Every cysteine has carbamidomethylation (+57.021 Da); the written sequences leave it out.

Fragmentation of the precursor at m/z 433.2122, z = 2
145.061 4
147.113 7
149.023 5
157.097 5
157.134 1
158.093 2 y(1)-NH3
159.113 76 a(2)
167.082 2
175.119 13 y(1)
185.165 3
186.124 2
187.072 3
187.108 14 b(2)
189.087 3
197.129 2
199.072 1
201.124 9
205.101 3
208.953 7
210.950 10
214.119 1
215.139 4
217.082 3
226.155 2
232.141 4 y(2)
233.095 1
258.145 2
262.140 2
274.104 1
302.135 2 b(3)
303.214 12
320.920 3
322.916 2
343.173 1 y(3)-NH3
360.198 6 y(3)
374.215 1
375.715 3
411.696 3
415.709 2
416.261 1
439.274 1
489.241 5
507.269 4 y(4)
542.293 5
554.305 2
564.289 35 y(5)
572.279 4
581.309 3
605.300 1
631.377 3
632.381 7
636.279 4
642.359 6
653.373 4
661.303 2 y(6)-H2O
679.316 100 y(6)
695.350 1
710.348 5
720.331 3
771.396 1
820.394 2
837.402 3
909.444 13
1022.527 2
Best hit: SVDGFQGR (confident)
Modified residues: none
Precursor error: +1.0 ppm
Intensity explained: 58%
Bonds covered: 6 of 7
From protein: DNA-binding protein SMUBP-2 (Ighmbp2, P40694)
Protein positions: 562-569
Neutral mass: 864.410 Da

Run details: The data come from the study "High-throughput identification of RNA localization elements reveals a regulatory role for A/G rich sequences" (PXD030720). Species: Mus musculus. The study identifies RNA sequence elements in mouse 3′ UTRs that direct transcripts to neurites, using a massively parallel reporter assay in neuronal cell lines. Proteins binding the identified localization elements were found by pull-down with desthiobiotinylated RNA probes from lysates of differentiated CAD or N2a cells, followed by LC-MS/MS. Sample conditions: material: RNA pull-down eluate from differentiated neuronal cell lysate; extract: desthiobiotinylated RNA affinity purification. Proteolysis was carried out with trypsin. The instrument used was Q Exactive HF. Fragment m/z values are singly charged equivalents where a charge could be assigned, and as recorded otherwise.